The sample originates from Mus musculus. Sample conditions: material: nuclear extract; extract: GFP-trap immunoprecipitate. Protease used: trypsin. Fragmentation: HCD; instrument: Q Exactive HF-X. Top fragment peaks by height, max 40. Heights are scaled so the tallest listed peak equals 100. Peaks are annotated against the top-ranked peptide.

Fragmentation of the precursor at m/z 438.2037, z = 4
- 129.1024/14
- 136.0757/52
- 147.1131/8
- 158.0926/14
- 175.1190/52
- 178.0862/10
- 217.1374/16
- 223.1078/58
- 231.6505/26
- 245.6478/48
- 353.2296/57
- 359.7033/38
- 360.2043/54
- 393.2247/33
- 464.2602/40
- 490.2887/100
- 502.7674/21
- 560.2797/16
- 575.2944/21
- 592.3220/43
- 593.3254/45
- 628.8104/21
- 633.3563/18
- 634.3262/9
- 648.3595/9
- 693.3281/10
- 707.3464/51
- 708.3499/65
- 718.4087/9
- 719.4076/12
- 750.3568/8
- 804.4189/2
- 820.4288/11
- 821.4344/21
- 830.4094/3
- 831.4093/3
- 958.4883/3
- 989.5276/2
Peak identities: y1 +R (175.12) | y5 (634.33) | y8++ +DRV (502.77) | y9++ +D (560.28) | y10++ +H (628.81) | y11++ +E (693.33) | y12++ +N (750.36) | y1-NH3 (158.09) | a2 (223.11) | imm(Y) (136.08)
Top candidate: SYNEHDDRVSFPQR (confidence 99%)
Modifications: none
Molecular formula: C74H108N24O26
Error: -0.6 ppm
Explained intensity: 26%
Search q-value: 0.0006
From protein: Nuclear RNA export factor 1 (Nxf1, Q99JX7)
Location: 7-20
Organism: Mus musculus
Precursor neutral mass: 1748.786 Da
Residues the ladder does not order: S1-Y2, D7-V9, S10-Q13
Another precursor seems to contribute: RPVHLDQAAFR/3 at m/z 437.24, with b3 (353.23) | y3 (393.22) | y4 (464.26) | b4 (490.29) | y5 (592.32) | y6 (707.35) | y7 (820.43)